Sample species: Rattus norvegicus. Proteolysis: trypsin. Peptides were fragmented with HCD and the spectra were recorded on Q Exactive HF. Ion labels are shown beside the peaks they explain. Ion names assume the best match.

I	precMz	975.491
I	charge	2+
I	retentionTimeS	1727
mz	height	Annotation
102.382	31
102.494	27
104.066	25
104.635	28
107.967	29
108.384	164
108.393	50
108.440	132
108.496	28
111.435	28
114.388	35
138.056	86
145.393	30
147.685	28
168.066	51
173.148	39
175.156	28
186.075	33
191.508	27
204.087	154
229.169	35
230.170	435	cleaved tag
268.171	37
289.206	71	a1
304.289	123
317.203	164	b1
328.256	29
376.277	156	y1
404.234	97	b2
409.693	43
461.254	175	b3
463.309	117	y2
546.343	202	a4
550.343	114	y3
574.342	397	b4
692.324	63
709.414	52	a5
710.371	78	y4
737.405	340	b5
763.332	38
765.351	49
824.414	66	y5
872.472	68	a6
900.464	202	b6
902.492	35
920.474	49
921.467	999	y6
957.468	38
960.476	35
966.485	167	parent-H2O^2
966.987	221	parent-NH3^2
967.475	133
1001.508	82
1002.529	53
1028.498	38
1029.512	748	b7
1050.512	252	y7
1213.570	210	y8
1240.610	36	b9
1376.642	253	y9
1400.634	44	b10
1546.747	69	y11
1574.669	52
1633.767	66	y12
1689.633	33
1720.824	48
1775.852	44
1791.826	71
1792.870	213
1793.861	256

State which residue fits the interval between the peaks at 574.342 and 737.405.
Taking the difference yields 163.063, in agreement with tyrosine (Y), residue mass 163.063.

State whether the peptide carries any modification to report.
Yes, it carries a TMT 6/10/11-plex tag on the N-terminus, carbamidomethylation on C10 and a TMT 6/10/11-plex tag on K13.

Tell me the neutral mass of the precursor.
The neutral mass is 1948.967 Da, from (m/z − 1.00728) × 2.

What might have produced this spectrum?
  (tmt)-SSGIYYEPNC(cam)SSK(tmt) (near certain, 99%)

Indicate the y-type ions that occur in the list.
y1, y2, y3, y4, y5, y6, y7, y8, y9, y11 and y12.

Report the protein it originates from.
Procathepsin L (Ctsl, P07154), residues 260 to 272.